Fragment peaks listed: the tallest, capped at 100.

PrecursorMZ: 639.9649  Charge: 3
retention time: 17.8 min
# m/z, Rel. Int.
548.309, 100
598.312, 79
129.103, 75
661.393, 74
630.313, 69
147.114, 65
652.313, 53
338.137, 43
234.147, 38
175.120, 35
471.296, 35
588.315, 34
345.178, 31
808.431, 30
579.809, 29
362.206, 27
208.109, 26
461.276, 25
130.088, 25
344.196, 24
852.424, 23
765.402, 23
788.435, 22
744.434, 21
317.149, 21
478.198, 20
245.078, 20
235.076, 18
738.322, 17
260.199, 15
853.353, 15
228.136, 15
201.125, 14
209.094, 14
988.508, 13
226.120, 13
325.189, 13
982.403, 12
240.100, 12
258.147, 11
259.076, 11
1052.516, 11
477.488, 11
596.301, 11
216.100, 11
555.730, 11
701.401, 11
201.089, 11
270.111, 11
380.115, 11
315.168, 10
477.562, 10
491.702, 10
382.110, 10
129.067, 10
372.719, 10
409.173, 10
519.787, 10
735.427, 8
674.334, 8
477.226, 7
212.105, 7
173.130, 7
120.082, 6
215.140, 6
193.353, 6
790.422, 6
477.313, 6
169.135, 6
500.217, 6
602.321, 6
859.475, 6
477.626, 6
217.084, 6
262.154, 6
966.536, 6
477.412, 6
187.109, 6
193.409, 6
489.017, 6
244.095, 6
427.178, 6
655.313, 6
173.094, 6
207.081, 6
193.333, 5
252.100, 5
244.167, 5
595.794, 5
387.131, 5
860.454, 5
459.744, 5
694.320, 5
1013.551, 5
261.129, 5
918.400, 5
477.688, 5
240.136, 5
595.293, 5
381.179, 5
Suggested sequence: MSM(diox)KEVDEQM(ox)LSVQSK
Confidence in the match: 0.65
Next best: M(diox)SMKEVDEQM(ox)LSVQSK (confidence 0.20)
Protein's organism: Homo sapiens | Measured neutral mass: 1916.873 Da
Ion assignments for the leading candidate: y1+ at 147.114; y2+ at 234.147; y3+ at 362.206; y4+ at 461.276; y5+ at 548.309; y6+ at 661.393; y7+ at 808.431; b3+ at 382.110; b6+ at 738.322; b7+ at 853.353; b7++ at 427.178; b8+ at 982.403; b8++ at 491.702; b9++ at 555.730; y1-H2O+ at 129.103; y1-NH3+ at 130.088; y3-H2O+ at 344.196; y3-NH3+ at 345.178; y3-NH3++ at 173.094; y7-CH4SO+ at 744.434; y7-H2O+ at 790.422; y8-H2O++ at 459.744; internal SVQ at 315.168

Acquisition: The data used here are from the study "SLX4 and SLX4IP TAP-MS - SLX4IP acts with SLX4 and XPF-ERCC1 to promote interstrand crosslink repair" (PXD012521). organism=Homo sapiens. Sample details: strain: HEK293T; material: cells; genotype: stable expression of C-terminal SFB-tagged SLX4IP; treatment: untreated; extract: tandem affinity purification (streptavidin and S-protein beads). Proteolysis was carried out with trypsin. Mass spectrometer Q Exactive, fragmentation HCD.